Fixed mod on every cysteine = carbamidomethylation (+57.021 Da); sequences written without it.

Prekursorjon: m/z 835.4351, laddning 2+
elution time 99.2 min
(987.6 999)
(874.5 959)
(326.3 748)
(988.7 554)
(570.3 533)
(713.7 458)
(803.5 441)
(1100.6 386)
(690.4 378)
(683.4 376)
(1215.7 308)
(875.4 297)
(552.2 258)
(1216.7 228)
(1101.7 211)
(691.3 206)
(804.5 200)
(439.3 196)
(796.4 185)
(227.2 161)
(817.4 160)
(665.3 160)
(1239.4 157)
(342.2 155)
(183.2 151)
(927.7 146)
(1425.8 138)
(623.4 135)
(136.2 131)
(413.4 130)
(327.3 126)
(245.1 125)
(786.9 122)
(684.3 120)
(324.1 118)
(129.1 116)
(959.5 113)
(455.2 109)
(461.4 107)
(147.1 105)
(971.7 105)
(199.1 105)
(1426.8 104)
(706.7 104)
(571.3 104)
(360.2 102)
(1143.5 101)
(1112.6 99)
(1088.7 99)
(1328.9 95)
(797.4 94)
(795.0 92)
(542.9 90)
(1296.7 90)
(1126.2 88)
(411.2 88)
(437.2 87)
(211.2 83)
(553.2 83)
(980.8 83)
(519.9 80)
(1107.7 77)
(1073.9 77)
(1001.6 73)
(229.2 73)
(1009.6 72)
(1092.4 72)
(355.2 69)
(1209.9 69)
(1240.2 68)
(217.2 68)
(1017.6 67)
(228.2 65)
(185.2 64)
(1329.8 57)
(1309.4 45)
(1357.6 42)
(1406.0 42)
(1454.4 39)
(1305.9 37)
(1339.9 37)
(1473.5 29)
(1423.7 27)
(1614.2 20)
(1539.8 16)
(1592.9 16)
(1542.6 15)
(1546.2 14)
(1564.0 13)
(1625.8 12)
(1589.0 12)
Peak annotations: y(1)-H2O 129.1; y(1) 147.1; a(2) 217.2; b(2)-H2O 227.2; y(2)-NH3 229.2; b(2) 245.1; b(3)-H2O 324.1; b(3) 342.2; y(4) 360.2; b(4)-H2O 437.2; b(4) 455.2; y(5) 461.4; b(5)-H2O 552.2; b(5)-H2O 13C 553.2; b(5) 570.3; b(5) 13C 571.3; b(6)-H2O 665.3; b(6) 683.4; b(6) 13C 684.3; y(7) 690.4; y(7) 13C 691.3; y(14) 2+ 713.7; b(7) 796.4; b(7) 13C 797.4; y(8) 803.5; y(8) 13C 804.5; y(9) 874.5; y(9) 13C 875.4; y(10) 987.6; y(10) 13C 988.7; y(11) 1100.6; y(11) 13C 1101.7; y(12) 1215.7; y(12) 13C 1216.7; y(13) 1328.9; y(13) 13C 1329.8; y(14) 1425.8; y(14) 13C 1426.8
Top candidate: (ac)-DSPLDIIAINDTGGVK [75%]
Neutral mass: 1668.856 Da

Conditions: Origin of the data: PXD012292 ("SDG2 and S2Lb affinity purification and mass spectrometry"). Species of origin: Arabidopsis thaliana. Conditions of this sample: material: seedlings; time: 10 days old. The peptides result from digestion with trypsin. The peptides were measured on Orbitrap Fusion. MS2 resolution: low (0.5 m/z tolerance).